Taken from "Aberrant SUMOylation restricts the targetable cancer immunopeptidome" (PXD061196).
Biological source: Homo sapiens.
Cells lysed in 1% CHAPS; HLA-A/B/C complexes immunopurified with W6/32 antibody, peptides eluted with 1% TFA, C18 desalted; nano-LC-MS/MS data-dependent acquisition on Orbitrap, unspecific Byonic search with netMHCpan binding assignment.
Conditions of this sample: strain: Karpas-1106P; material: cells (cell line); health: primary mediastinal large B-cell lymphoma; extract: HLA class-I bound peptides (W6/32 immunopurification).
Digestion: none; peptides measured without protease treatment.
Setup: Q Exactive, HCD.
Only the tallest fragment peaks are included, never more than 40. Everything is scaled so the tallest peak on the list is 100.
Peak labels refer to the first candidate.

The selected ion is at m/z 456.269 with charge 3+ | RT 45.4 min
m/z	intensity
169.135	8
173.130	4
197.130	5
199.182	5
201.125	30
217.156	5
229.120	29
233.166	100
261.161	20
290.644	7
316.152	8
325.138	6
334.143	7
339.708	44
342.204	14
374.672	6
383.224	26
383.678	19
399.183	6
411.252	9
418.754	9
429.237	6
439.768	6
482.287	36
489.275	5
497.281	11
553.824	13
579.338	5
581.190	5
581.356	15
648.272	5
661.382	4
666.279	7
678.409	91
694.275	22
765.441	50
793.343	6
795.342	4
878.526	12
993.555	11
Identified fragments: y3 +HRV (411.252) | y4 +A (482.287) | y5 +V (581.356) | y6 +P (678.409) | y6++ (339.708) | y7 +S (765.441) | y7++ (383.224) | y8 +I (878.526) | y8++ (439.768) | y9 +D (993.555) | y9++ (497.281) | y10++ +L (553.824) | b2 +FI (261.161) | b4 +LD (489.275) | y6-NH3 (661.382) | a2 (233.166) | int. PV-CO (169.135) | int. IS-CO (173.130) | int. PV (197.130) | int. IS (201.125) | int. LD (229.120) | int. DIS (316.152) | int. ILD (342.204) | int. LDIS (429.237)
Hits:
1) FILDISPVAHRV, probability 0.99
PTMs: none
Elemental formula: C64H103N17O16
Calculated mass: 1365.7769 Da
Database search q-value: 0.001
Organism: Homo sapiens
Observed mass: 1365.785 Da